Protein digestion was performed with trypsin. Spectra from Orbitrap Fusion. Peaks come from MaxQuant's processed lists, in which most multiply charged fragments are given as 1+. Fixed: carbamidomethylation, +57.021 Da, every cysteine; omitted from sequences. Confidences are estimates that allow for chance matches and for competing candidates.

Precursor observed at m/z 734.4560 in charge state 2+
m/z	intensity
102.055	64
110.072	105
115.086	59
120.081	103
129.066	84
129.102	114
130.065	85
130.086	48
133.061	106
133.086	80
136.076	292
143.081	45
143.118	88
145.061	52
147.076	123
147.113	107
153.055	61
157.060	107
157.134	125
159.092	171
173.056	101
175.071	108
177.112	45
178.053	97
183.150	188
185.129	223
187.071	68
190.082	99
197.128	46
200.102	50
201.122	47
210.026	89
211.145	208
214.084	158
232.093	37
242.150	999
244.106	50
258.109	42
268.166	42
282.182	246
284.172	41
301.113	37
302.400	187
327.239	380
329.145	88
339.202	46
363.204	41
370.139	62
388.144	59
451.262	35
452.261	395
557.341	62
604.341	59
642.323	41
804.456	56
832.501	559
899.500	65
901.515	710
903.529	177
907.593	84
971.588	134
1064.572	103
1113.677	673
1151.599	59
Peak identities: imm H at 110.072; y1-H2O at 129.102; y1-NH3 at 130.086; y1 at 147.113; a2 at 157.134; b2 at 185.129; b3 at 242.150; int GLP at 268.166; int PLA at 282.182; y2 at 284.172; int AGLP at 339.202; y4 at 452.261; y11(2+) at 557.341; y8 at 832.501; y11 at 1113.677
Proposed peptide: LAGLPLAPLGLPAHK
How sure: 0.99
PTMs: none; Calculated monoisotopic mass: 1466.8973 Da; Precursor mass error: +0.1 ppm; Neutral mass: 1466.897 Da